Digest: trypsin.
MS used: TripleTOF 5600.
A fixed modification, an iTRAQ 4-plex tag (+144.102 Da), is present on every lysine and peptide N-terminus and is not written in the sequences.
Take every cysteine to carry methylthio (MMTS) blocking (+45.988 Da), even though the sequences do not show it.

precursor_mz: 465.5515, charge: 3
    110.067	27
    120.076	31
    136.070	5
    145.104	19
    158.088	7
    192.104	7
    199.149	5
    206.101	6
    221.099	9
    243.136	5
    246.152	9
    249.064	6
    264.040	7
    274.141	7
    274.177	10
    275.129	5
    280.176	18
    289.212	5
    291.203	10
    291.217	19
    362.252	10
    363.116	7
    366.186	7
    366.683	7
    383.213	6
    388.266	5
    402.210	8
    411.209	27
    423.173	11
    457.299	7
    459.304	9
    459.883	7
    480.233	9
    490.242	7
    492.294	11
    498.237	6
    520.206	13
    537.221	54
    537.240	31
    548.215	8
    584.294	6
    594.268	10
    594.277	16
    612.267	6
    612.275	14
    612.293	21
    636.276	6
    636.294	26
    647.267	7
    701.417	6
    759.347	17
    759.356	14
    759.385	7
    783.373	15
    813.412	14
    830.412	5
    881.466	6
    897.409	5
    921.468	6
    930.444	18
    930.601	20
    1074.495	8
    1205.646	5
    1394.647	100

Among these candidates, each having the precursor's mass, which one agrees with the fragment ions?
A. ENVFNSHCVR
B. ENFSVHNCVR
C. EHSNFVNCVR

C (EHSNFVNCVR).

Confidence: 0.99
Fragment annotation: 1394.647 [precursor], 537.221 [y4], 411.209 [b2], 636.294 [y5], 612.293 [b4], 594.277 [b4-H2O], 783.373 [y6], 759.356 [b5], 520.206 [y4-NH3], 480.233 [b3-H2O], 246.152 [a1], 363.116 [int VNC], 459.883 [precursor-NH3 3+], 383.213 [a2], 498.237 [b3], 584.294 [a4], 897.409 [y7]